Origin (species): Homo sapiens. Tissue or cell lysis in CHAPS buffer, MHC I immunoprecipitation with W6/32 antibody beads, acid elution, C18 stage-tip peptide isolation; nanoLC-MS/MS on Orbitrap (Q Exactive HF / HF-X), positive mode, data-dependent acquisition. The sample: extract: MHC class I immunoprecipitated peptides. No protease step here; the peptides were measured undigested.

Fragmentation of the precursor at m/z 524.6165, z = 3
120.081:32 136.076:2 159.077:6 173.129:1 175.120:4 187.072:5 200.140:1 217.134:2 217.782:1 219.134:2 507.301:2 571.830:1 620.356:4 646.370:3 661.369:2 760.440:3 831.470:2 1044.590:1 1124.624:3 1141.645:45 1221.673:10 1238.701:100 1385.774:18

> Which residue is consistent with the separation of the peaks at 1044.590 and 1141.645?
The spacing comes out at 97.055. That corresponds to proline (P), residue mass 97.053.

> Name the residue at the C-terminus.
That is arginine (R).

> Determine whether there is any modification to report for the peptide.
Modifications to report: none.

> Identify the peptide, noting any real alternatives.
  DAFPPLREPVFQR (confidence 99%)

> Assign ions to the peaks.
  120.08 imm. F
  159.08 a2
  175.12 y1
  187.07 b2
  646.37 y5
  1044.59 y8
  1124.62 y9-NH3
  1141.65 y9
  1221.67 y10-NH3
  1238.70 y10
  1385.77 y11

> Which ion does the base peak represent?
The annotation at m/z 1238.701 is y10, which stands for the last 10 residues (PPLREPVFQR), charge 1+.

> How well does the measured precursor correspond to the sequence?
Theoretical m/z = 524.6158, thus error = +1.3 ppm.

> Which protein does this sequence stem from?
Small ribosomal subunit protein mS23 (MRPS23, Q9Y3D9), residues 36 to 48.